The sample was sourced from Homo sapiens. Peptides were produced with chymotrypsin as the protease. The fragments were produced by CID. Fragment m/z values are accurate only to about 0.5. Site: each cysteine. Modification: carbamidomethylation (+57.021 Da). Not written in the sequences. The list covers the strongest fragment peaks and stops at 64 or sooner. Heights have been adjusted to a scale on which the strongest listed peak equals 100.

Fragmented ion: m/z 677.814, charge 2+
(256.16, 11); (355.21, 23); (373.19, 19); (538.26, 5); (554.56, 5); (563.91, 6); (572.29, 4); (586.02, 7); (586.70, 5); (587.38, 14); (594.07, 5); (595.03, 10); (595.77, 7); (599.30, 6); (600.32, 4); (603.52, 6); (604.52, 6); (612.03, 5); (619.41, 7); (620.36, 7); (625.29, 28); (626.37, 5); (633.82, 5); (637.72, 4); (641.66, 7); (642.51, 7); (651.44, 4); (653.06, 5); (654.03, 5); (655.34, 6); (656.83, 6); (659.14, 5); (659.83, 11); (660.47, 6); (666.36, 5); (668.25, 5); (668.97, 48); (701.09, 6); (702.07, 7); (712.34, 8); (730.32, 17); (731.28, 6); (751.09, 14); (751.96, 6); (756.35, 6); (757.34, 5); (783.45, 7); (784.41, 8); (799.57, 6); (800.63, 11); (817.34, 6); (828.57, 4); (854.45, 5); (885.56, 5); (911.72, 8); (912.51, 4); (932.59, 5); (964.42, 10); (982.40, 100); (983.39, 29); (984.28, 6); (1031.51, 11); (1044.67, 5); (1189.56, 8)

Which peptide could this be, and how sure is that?
TATVPEMSDVGTF
Est. probability: 0.99

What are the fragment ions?
982.40 [y9], 668.97 [precursor-H2O(2+)], 983.39 [y9 13C], 625.29 [y6], 355.21 [b4-H2O], 373.19 [b4], 730.32 [b7], 1031.51 [b10], 256.16 [b3-H2O], 964.42 [y9-H2O], 712.34 [b7-H2O], 1189.56 [b12], 817.34 [b8], 756.35 [y7], 599.30 [b6], 731.28 [b7 13C], 538.26 [y5], 626.37 [y6 13C]

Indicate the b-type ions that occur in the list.
b4, b6, b7, b8, b10 and b12.

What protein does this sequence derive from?
Cadherin-6 (CDH6, P55285), residues 165 to 177.

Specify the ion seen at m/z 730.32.
That's b7 at m/z 730.32, in other words the first 7 residues (TATVPEM), charge 1+.

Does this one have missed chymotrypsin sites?
No missed cleavages.